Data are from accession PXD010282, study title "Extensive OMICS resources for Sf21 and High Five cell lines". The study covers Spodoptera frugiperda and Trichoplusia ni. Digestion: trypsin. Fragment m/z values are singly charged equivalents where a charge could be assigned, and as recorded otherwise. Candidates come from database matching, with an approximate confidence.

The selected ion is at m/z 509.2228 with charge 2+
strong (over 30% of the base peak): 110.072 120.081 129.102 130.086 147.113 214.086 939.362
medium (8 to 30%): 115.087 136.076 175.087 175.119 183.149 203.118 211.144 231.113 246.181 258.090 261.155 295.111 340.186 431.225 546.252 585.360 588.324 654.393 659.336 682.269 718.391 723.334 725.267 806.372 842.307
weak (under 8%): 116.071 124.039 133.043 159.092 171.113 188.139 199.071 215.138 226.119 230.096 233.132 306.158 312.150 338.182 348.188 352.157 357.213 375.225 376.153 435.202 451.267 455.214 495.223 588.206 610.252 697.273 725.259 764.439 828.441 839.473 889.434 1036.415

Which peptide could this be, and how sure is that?
FM[+15.9949]IDM[+15.9949]SNK
Estimated confidence: 0.99

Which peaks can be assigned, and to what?
immonium F (120.081) | y1-18 (129.102) | y1 (147.113) | y1-17 (130.086) | y6-64 (659.336) | b2 (295.111) | y6 (723.334) | b2-64 (231.113) | y5-64 (546.252) | y4-64 (431.225) | y7-64 (806.372) | y2 (261.155) | y5 (610.252) | y3 (348.188) | y4 (495.223) | internal M[+15.9949]ID (376.153)

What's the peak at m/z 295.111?
m/z 295.111: b2, the first 2 residues (FM), charge 1+.

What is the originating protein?
Heat shock protein 75 kDa, mitochondrial (Hsp75, A0A5Q0TYX0, Spodoptera frugiperda), residues 433 to 440; the same sequence is also encoded elsewhere (other genes: 3).